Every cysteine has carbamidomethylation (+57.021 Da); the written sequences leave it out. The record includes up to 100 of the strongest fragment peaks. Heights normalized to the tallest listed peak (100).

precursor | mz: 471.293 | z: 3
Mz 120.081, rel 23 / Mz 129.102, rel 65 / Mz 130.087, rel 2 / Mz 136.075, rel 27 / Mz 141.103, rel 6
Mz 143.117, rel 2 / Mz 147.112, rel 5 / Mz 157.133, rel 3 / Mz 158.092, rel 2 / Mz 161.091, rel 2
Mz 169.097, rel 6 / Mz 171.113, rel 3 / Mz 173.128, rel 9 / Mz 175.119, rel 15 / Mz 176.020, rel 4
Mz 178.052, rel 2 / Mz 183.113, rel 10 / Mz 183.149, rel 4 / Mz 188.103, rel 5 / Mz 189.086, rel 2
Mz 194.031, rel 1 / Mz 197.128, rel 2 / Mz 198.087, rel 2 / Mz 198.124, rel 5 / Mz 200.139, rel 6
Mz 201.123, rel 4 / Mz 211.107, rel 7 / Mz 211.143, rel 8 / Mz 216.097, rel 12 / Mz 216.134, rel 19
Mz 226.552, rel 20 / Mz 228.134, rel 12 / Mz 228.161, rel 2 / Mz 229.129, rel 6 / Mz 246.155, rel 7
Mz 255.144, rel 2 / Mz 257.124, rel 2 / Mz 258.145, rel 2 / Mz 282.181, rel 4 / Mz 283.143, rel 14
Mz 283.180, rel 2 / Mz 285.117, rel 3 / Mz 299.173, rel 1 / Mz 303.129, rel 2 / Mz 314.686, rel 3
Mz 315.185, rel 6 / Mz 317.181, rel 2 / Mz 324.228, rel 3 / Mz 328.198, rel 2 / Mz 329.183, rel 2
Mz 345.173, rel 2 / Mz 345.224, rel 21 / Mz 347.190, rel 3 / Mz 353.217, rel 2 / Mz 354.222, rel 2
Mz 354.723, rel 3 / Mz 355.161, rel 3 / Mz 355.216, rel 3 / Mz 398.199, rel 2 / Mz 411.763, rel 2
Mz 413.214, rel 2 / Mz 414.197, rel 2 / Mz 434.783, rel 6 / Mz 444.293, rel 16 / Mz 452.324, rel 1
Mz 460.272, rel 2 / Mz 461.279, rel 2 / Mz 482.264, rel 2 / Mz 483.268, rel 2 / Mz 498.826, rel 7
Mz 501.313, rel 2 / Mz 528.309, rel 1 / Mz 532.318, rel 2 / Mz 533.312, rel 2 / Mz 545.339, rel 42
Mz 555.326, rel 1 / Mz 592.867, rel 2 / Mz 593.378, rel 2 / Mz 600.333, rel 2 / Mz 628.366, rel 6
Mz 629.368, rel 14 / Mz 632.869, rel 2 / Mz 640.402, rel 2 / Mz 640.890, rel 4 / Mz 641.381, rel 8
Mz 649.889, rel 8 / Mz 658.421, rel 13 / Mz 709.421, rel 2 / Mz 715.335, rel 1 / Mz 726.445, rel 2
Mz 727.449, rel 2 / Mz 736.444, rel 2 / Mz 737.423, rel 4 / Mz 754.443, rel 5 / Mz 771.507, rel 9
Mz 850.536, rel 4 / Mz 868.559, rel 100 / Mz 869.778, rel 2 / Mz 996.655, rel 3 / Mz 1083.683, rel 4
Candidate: INTSKPLITVVAR
Chance of being right: 99%
Next best: n/a
Mods: none; Molecular formula: C63H114N18O18; Theoretical neutral mass: 1410.8558 Da; Bonds covered: 12 of 12; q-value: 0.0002; Protein match: Glycosyl transferase family 1 (CBS1_00240, A0ABX5QPF0); Location: 218-230; Order not fixed by the main ion series: none
Annotation: 143.117 (internal VA-28), 158.092 (y1-17), 161.091 (internal TS-28), 171.113 (internal VA), 173.128 (internal TV-28), 175.119 (y1), 183.113 (internal TV-18), 183.149 (internal PL-28), 188.103 (internal NT-28), 189.086 (internal TS), 198.087 (internal NT-18), 198.124 (internal SK-18), 200.139 (a2), 201.123 (internal TV), 211.107 (b2-17), 211.143 (internal PL), 216.097 (internal NT), 216.134 (internal SK), 228.134 (b2), 229.129 (y2-17), 246.155 (y2), 285.117 (internal NTS-18), 299.173 (internal TSK-18), 303.129 (internal NTS), 317.181 (internal TSK), 324.228 (internal PLI), 328.198 (y3-17), 329.183 (b3), 345.224 (y3), 398.199 (b4-18), 434.783 (y8^2+), 444.293 (y4), 452.324 (internal KPLI), 498.826 (y9^2+), 528.309 (y5-17), 545.339 (y5), 592.867 (y11^2+), 640.890 (y12-18^2+), 641.381 (y12-17^2+), 649.889 (y12^2+), 658.421 (y6), 726.445 (a7), 737.423 (b7-17), 754.443 (b7), 771.507 (y7), 868.559 (y8), 996.655 (y9), 1083.683 (y10)

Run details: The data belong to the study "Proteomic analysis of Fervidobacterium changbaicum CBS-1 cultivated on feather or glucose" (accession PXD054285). Taxon: Fervidobacterium changbaicum. Conditions of this sample: strain: CBS-1; genome: CP026721. Proteolysis: trypsin. The mass spectrometer was Orbitrap Exploris 480.